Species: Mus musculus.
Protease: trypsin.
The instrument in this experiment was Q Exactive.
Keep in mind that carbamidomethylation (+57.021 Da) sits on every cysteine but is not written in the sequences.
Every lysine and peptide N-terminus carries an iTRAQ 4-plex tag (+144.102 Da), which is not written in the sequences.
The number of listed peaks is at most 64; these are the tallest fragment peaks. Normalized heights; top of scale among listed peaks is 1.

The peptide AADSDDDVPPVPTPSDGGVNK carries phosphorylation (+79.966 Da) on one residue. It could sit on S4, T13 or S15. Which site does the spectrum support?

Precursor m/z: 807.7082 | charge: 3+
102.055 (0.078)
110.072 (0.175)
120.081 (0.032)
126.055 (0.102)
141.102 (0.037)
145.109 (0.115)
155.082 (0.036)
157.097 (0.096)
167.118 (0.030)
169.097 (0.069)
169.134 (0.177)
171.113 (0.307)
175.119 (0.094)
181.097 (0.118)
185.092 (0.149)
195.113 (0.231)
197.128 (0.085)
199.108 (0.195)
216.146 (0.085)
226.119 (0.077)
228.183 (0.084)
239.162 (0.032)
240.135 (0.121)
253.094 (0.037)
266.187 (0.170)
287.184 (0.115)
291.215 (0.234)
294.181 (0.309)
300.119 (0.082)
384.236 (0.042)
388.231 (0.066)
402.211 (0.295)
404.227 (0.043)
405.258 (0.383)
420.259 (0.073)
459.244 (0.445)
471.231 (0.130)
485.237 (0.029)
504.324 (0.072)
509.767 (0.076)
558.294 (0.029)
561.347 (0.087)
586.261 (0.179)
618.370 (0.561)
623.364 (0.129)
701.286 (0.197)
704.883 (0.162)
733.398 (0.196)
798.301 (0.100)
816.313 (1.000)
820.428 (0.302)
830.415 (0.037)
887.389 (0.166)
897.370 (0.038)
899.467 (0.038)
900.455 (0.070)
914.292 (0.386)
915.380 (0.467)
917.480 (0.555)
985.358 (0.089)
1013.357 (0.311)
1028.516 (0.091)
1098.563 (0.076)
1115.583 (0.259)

The modification is assigned to S4: AADS(ph)DDDVPPVPTPSDGGVNK. Ion(s) b7 at 914.292, b8 at 1013.357 and y10 at 1115.583: match for S4, no match for T13. S4 fits y8²⁺ at 459.244, b7 at 914.292 and y8 at 917.480; the alternative, S15, fails to.

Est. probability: 0.99
Explained peaks: 145.109 = intact tag; 157.097 = internal GV; 167.118 = internal PP-CO; 169.134 = internal VP-CO; 171.113 = internal PT-CO; 181.097 = internal PT-H2O; 185.092 = internal PS; 195.113 = internal PP; 197.128 = internal VP; 199.108 = internal PT; 216.146 = b1; 287.184 = b2; 291.215 = y1; 294.181 = internal VPP; 300.119 = internal PSD; 388.231 = y2-NH3; 402.211 = b3; 405.258 = y2; 459.244 = y8²⁺; 471.231 = b4-H3PO4; 504.324 = y3; 509.767 = y9²⁺; 558.294 = y10²⁺; 561.347 = y4; 586.261 = b5-H3PO4; 618.370 = y5; 701.286 = b6-H3PO4; 704.883 = y13²⁺; 733.398 = y6; 816.313 = b7-H3PO4; 820.428 = y7; 899.467 = y8-H2O; 900.455 = y8-NH3; 914.292 = b7; 915.380 = b8-H3PO4; 917.480 = y8; 985.358 = a8; 1013.357 = b8; 1098.563 = y10-NH3; 1115.583 = y10